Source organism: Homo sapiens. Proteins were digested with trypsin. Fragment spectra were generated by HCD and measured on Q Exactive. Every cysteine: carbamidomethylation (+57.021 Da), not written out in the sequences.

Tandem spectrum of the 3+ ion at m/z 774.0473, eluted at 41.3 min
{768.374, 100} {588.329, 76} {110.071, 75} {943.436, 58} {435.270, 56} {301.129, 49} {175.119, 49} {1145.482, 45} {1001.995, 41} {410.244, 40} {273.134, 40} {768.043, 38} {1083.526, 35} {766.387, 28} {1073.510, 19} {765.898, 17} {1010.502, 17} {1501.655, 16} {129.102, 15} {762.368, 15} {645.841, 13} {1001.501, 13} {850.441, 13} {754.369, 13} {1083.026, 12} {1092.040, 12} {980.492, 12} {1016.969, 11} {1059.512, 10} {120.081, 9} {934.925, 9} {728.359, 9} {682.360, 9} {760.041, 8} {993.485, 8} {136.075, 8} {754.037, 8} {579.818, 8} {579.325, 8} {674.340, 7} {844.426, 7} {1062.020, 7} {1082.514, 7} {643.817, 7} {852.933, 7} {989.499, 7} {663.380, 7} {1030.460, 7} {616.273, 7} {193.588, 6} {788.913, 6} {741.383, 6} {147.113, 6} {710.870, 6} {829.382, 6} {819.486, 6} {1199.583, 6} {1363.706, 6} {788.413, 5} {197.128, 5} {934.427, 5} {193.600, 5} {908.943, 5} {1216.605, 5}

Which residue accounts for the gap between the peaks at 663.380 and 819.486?
The peaks are 156.106 apart, matching arginine (R) with residue mass 156.101.

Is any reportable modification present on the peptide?
No reportable modification.

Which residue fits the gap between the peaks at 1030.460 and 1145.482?
The step is 115.022; aspartate (D) has residue mass 115.027 and matches it.

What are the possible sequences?
HYSVEEREDQIDRLDFIR [confident, 99%]

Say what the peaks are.
110.071: H immonium; 120.081: F immonium; 136.075: Y immonium; 175.119: y1; 273.134: a2; 301.129: b2; 410.244: y6++; 435.270: y3; 579.325: y9-H2O++; 579.818: y9-NH3++; 588.329: y9++; 616.273: b5; 645.841: y10++; 663.380: y5; 728.359: y17+++; 768.043: prec-H2O+++; 768.374: prec-NH3+++; 788.413: y12++; 788.913: y12++ isotope; 819.486: y6; 829.382: b13++; 844.426: y13-NH3++; 852.933: y13++; 908.943: y14-NH3++; 934.427: b15-H2O++; 934.925: b15-NH3++; 943.436: b15++; 1001.501: y16-H2O++; 1001.995: y16-NH3++; 1010.502: y16++; 1016.969: b16++; 1030.460: b8; 1073.510: b17++; 1083.026: y17-H2O++; 1083.526: y17-NH3++; 1092.040: y17++; 1145.482: b9; 1501.655: b12